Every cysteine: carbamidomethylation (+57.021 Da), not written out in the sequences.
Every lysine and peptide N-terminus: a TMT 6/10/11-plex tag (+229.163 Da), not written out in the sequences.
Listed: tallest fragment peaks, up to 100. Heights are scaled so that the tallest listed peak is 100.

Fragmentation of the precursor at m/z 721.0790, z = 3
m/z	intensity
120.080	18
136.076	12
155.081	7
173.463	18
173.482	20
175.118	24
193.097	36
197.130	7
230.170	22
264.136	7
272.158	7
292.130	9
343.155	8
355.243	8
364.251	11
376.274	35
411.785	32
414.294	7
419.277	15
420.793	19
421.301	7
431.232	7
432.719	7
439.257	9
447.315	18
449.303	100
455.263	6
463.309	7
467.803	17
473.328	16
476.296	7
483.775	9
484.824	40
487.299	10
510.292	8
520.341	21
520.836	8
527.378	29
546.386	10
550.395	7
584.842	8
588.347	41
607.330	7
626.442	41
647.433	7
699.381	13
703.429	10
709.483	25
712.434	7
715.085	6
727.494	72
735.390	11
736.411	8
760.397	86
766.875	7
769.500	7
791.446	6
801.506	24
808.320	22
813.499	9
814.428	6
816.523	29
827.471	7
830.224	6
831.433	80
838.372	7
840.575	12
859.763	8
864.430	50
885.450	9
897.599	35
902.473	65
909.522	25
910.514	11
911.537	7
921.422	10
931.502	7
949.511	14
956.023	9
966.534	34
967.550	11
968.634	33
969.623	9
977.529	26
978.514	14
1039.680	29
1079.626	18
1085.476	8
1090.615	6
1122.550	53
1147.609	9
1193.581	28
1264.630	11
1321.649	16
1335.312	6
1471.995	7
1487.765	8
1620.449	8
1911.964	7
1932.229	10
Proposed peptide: unidentified

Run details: The sample was obtained from Chlamydomonas reinhardtii. The study examines extracellular vesicles released by the green microalga Chlamydomonas reinhardtii at different growth stages and under nitrogen depletion. EV proteomes were compared across logarithmic growth, nitrogen depletion and plateau (stationary) stage cultures, each in triplicate. Peptides were produced with trypsin as the protease. Instrument used: Orbitrap Fusion. Fragmentation used: HCD.